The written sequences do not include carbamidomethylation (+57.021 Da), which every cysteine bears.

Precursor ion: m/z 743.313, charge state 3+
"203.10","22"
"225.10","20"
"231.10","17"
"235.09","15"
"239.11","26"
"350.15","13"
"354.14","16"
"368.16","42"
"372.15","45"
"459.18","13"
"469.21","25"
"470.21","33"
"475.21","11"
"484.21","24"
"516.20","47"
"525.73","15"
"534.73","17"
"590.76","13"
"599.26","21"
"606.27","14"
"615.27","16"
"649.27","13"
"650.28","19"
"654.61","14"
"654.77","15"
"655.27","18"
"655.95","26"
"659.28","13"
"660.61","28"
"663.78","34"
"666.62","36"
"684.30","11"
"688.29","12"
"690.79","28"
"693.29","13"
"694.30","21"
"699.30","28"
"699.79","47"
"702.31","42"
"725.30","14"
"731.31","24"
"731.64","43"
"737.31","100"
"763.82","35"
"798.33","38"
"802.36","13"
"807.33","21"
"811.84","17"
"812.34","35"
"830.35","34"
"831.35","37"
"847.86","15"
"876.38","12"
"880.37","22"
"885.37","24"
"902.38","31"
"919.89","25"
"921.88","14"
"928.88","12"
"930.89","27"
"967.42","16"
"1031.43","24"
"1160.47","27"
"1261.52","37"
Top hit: TEHTHSHHTEEAESVGSHSE (firm)
Calculated mass: 2226.9162 Da
Explained intensity: 82%
Bond coverage: 17 of 19
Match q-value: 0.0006
Annotation:
"203.10","22" a2
"225.10","20" HS internal
"231.10","17" b2
"235.09","15" y2
"239.11","26" HT internal
"350.15","13" b3-18
"354.14","16" y3-18
"368.16","42" b3
"372.15","45" y3
"459.18","13" y4
"469.21","25" b4
"470.21","33" unknown
"475.21","11" b8-18^2
"484.21","24" b8^2
"516.20","47" y5
"525.73","15" b9-18^2
"534.73","17" b9^2
"590.76","13" unknown
"599.26","21" b10^2
"606.27","14" b5
"615.27","16" y6
"649.27","13" unknown
"650.28","19" unknown
"654.61","14" unknown
"654.77","15" b11-18^2
"655.27","18" b11-18^2+i
"655.95","26" unknown
"659.28","13" unknown
"660.61","28" unknown
"663.78","34" b11^2
"666.62","36" y18^3
"684.30","11" y7-18
"688.29","12" unknown
"690.79","28" y13-18^2
"693.29","13" b6
"694.30","21" unknown
"699.30","28" b12^2
"699.79","47" y13^2
"702.31","42" y7
"725.30","14" unknown
"731.31","24" unknown
"731.64","43" unknown
"737.31","100" parent-18^3
"763.82","35" b13^2
"798.33","38" b14-18^2
"802.36","13" a7
"807.33","21" b14^2
"811.84","17" y15^2
"812.34","35" b7-18
"830.35","34" b7
"831.35","37" y8
"847.86","15" b15-18^2
"876.38","12" b16-18^2
"880.37","22" y16^2
"885.37","24" b16^2
"902.38","31" y9
"919.89","25" b17-18^2
"921.88","14" y17-18^2
"928.88","12" unknown
"930.89","27" y17^2
"967.42","16" b8
"1031.43","24" y10
"1160.47","27" y11
"1261.52","37" y12

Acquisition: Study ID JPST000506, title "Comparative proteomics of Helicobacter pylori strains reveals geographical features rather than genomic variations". The sample: organism: Helicobacter pylori. Protein cleavage by trypsin.